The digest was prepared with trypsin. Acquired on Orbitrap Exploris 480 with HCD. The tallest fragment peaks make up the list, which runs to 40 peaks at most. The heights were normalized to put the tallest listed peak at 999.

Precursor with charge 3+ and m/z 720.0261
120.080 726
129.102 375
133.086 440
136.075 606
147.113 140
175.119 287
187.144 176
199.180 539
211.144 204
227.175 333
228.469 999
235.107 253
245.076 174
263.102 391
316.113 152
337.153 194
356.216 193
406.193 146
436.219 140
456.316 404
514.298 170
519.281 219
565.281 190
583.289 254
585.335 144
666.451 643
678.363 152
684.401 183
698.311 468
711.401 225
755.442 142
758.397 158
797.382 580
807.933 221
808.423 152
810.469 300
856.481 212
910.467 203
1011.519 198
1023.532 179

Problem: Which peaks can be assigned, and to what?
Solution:
ion	m/z
y_1 +K	147.113
y_3 +CS	337.153
y_4 +V	436.219
y_5 +F	583.289
y_6 +D	698.311
y_7 +V	797.382
y_8 +L	910.467
y_9 +T	1011.519
b_2 +II	227.175
b_3 +E	356.216
b_4 +Y	519.281
y_1-18	129.102
y_5-18	565.281
a_2	199.180
internal DF-28	235.107
internal DF	263.102
internal GEE	316.113
internal IEY	406.193
immonium F	120.080
immonium Y	136.075

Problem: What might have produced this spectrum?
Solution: IIEYIGEEEATLVDFVCSK (confidence 99%)

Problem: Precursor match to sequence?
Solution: Calculated m/z 720.0257 implies an error of +0.6 ppm.

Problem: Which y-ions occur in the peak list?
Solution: y1, y3, y4, y5, y6, y7, y8 and y9.

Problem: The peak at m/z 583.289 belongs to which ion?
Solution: m/z 583.289 corresponds to y_5, i.e. the last 5 residues (FVCSK), charge 1+.

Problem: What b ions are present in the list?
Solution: b2, b3 and b4.